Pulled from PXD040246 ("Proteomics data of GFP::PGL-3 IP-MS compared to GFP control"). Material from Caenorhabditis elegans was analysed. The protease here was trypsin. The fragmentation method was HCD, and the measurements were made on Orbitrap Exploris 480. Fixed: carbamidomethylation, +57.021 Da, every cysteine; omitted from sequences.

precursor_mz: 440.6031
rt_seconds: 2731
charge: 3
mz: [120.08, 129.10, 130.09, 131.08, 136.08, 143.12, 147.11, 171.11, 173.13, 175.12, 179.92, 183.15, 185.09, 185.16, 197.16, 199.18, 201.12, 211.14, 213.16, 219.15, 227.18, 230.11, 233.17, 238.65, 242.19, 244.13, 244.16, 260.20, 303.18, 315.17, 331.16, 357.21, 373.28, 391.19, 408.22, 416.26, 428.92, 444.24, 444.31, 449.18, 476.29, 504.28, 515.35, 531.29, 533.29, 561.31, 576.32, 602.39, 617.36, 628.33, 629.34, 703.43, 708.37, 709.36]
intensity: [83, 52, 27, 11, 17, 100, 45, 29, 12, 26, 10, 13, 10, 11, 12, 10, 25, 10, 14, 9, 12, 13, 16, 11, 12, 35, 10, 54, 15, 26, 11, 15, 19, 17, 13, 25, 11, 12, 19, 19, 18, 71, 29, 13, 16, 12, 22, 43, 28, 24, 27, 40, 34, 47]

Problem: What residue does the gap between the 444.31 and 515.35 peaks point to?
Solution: The spacing of 71.04 matches alanine (A), whose residue mass is 71.04.

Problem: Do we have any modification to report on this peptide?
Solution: None.

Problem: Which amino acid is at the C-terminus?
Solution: K (lysine).

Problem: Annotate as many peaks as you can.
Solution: 120.08 Imm-F; 504.28 b4; 260.20 y2; 129.10 y1-18; 147.11 y1; 602.39 y6; 703.43 y7; 244.13 b2; 515.35 y5; 617.36 b5; 130.09 y1-17; 444.31 y4; 373.28 y3; 476.29 a4; 391.19 b3; 230.11 internal SAA; 242.19 y2-18; 331.16 internal TSAA

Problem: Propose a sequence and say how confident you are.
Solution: KDFILTSAAILK (99%)

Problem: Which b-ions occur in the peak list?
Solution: b2, b3, b4 and b5.

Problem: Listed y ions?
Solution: y1, y2, y3, y4, y5, y6 and y7.